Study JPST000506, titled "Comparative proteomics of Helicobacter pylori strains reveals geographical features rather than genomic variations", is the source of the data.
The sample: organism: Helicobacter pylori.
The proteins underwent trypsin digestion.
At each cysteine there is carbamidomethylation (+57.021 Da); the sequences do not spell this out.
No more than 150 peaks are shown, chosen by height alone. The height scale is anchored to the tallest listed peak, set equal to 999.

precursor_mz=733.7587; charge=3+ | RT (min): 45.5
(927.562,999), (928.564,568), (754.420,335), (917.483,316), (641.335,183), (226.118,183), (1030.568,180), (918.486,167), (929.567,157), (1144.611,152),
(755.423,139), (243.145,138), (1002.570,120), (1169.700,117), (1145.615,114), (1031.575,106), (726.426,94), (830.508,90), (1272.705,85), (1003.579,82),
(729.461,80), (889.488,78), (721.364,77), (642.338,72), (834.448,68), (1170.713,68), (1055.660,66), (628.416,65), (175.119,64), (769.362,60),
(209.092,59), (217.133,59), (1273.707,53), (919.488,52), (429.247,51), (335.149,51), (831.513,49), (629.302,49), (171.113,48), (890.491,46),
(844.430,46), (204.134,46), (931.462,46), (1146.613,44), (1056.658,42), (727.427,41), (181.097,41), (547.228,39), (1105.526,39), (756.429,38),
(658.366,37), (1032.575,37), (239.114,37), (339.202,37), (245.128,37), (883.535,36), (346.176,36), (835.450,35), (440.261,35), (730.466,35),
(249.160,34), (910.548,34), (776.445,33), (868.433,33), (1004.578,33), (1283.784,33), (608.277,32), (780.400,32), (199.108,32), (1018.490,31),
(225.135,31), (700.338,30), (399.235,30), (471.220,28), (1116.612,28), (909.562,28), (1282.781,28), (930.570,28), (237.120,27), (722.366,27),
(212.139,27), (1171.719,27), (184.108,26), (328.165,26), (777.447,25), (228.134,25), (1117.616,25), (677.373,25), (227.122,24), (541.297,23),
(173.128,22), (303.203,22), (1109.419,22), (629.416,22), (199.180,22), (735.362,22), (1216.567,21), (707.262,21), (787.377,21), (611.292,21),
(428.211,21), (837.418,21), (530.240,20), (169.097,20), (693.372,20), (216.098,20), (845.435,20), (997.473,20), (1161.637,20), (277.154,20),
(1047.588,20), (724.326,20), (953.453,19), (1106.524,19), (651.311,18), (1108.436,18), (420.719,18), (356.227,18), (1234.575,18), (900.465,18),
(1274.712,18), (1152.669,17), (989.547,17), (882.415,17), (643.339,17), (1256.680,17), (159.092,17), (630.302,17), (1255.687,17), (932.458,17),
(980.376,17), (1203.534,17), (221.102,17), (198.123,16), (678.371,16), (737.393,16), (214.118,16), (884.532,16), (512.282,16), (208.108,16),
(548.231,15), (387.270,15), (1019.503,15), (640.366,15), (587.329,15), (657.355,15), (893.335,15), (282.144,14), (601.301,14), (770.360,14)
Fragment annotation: y1 at 175.119, y3 at 387.270, y6 at 628.416, y7 at 729.461, y8 at 830.508, y9 at 927.562, y10 at 1055.660, y11 at 1169.700, y12 at 1282.781, b3 at 399.235, b6 at 641.335, b7 at 754.420, b8 at 917.483, b9 at 1030.568, b10 at 1144.611, b11 at 1272.705, y7-H2O++ at 356.227, y11-NH3 at 1152.669, b7-NH3 at 737.393, b8-NH3 at 900.465, b11-NH3 at 1255.687, a7 at 726.426, a8 at 889.488, a9 at 1002.570, a10 at 1116.612, int. PT-CO at 171.113, int. PT-H2O at 181.097, int. PT at 199.108, int. NI at 228.134, int. NK at 243.145, int. IY-CO at 249.160, int. IY at 277.154, int. PTTGA at 428.211, int. PTTGAI at 541.297, y6 M+1 at 629.416, b6 M+1 at 642.338, b6 M+2 at 643.339, a7 M+1 at 727.427, y7 M+1 at 730.466, b7 M+1 at 755.423, b7 M+2 at 756.429, y8 M+1 at 831.513, a8 M+1 at 890.491, b8 M+1 at 918.486, b8 M+2 at 919.488, y9 M+1 at 928.564, y9 M+2 at 929.567, y9 M+3 at 930.570, a9 M+1 at 1003.579, a9 M+2 at 1004.578, b9 M+1 at 1031.575, b9 M+2 at 1032.575, y10 M+1 at 1056.658, a10 M+1 at 1117.616, b10 M+1 at 1145.615, b10 M+2 at 1146.613, y11 M+1 at 1170.713, y11 M+2 at 1171.719, b11-NH3 M+1 at 1256.680, b11 M+1 at 1273.707, b11 M+2 at 1274.712, y12 M+1 at 1283.784
Proposed peptides:
1. RIEAGNIYINKPTTGAIVLR | 0.99
Theoretical neutral mass: 2198.2535 Da; Precursor error: +0.3 ppm; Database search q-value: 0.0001; Measured neutral mass: 2198.254 Da; Order not shown by the fragments: R1-E3, A4-N6, G15-I17, V18-L19